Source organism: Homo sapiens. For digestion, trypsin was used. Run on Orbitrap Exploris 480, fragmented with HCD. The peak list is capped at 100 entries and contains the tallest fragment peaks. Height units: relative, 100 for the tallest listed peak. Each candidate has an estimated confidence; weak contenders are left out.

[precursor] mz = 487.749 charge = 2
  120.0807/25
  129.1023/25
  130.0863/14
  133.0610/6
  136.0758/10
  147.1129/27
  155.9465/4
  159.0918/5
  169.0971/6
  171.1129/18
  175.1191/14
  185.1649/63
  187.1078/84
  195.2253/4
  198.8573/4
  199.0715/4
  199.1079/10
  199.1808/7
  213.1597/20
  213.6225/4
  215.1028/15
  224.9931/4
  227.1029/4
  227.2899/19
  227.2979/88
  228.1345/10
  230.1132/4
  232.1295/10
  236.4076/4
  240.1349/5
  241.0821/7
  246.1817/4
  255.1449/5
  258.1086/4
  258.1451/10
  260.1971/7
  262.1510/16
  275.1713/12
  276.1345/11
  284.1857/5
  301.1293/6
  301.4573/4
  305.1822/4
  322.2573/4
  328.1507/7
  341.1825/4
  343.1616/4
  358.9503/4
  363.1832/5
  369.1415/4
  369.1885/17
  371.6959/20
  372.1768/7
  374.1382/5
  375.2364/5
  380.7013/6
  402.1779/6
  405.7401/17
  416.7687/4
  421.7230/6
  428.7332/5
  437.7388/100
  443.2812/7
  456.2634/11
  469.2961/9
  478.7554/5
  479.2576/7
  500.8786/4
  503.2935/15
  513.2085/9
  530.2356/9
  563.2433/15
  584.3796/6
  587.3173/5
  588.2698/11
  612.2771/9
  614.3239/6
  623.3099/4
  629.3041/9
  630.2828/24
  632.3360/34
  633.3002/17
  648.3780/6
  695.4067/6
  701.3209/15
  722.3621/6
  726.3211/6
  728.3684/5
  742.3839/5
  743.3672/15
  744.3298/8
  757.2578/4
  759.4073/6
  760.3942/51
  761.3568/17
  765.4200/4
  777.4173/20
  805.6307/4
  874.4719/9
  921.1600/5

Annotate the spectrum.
{"a2": 187.1078, "y6": 760.3942, "y5": 632.3360, "y6-H2O++": 371.6959, "y2": 262.1510, "y6-NH3": 743.3672, "b2": 215.1028, "y4": 503.2935, "y1": 175.1191, "y5-H2O": 614.3239, "y7-NH3++": 421.7230, "y6++": 380.7013, "y6-H2O": 742.3839, "y3": 375.2364, "b3": 343.1616}

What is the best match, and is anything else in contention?
DVQEQLSR (prob. 0.99)

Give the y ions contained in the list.
y1, y2, y3, y4, y5 and y6.

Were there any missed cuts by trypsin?
No, none.

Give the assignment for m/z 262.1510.
mz=262.1510; ion=y2; description=the last 2 residues (SR), charge 1+

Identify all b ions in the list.
b2 and b3.